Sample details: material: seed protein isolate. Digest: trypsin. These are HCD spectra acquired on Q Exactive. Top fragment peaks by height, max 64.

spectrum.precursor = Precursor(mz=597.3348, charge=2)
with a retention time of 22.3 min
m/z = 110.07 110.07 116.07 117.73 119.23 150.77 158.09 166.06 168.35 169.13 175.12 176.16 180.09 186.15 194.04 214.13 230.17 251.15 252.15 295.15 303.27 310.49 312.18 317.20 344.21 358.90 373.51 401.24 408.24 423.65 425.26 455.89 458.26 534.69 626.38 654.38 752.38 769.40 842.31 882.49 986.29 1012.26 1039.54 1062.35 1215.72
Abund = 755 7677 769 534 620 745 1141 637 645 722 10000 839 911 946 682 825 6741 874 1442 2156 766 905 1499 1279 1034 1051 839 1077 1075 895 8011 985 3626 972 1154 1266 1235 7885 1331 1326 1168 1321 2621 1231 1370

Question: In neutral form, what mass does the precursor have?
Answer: From (m/z − 1.00728) × 2 we get 1192.655 Da.

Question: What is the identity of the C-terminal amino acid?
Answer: Arginine, i.e. R.

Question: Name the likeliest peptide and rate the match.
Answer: [TMT6plex]-NGGPVDIHR - 99%

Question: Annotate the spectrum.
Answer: 175.12 y_1, 425.26 y_3, 769.40 b_6, 110.07 imm H, 230.17 intact tag, 458.26 b_3, 295.15 y_2-17, 312.18 y_2, 882.49 b_7, 654.38 b_5, 752.38 b_6-17, 626.38 a_5, 158.09 y_1-17, 401.24 b_2, 408.24 y_3-17, 344.21 b_1, 251.15 IH internal

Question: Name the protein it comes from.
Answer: Sucrose-phosphate synthase (KIW84_041248, A0A9D4X7K4, Pisum sativum), residues 606 to 614 (shared; other genes: 1).

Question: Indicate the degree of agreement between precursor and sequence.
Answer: The deviation from the calculated m/z of 597.3331 is +2.9 ppm.

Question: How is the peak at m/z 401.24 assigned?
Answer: It is b_2 at m/z 401.24: the first 2 residues (NG), charge 1+.